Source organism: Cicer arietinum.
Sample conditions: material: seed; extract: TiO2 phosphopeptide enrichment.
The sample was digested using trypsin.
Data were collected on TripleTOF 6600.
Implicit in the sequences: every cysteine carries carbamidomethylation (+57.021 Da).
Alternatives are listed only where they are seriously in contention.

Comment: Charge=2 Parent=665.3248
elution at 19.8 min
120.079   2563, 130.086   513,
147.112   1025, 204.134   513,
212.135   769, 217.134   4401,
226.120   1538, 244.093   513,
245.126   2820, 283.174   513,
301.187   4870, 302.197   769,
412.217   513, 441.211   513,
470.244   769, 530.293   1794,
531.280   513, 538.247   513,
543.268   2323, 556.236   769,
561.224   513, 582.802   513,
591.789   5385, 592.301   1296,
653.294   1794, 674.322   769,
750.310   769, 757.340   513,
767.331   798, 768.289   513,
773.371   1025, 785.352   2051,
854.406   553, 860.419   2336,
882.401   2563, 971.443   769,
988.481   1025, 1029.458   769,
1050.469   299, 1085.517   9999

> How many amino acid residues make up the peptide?
The peptide is 12 residues long.

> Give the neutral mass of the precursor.
The neutral mass is 1328.635 Da, from (m/z − 1.00728) × 2.

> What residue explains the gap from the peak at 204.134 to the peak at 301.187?
Peak-to-peak difference 97.053; matches proline (P), residue mass 97.053.

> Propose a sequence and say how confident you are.
FPPQSQDTQPGK, probability 99%

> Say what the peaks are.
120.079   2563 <imm F>, 130.086   513 <y1-NH3>,
147.112   1025 <y1>, 204.134   513 <y2>,
212.135   769 <?>, 217.134   4401 <a2>,
226.120   1538 <int PQ>, 244.093   513 <int QD>,
245.126   2820 <b2>, 283.174   513 <y3-H2O>,
301.187   4870 <y3>, 302.197   769 <?>,
412.217   513 <y4-NH3>, 441.211   513 <int PQSQ>,
470.244   769 <b4>, 530.293   1794 <y5>,
531.280   513 <?>, 538.247   513 <?>,
543.268   2323 <y10²⁺>, 556.236   769 <int PQSQD>,
561.224   513 <?>, 582.802   513 <?>,
591.789   5385 <y11²⁺>, 592.301   1296 <?>,
653.294   1794 <?>, 674.322   769 <?>,
750.310   769 <?>, 757.340   513 <?>,
767.331   798 <?>, 768.289   513 <?>,
773.371   1025 <y7>, 785.352   2051 <?>,
854.406   553 <?>, 860.419   2336 <y8>,
882.401   2563 <?>, 971.443   769 <y9-NH3>,
988.481   1025 <y9>, 1029.458   769 <b9>,
1050.469   299 <?>, 1085.517   9999 <y10>

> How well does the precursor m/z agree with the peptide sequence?
Taking 665.3253 as the calculated m/z, the error equals -0.8 ppm.

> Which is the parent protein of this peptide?
NADPH-dependent aldehyde reductase 1, chloroplastic-like (LOC101505375, A0A1S2YP40), residues 8 to 19.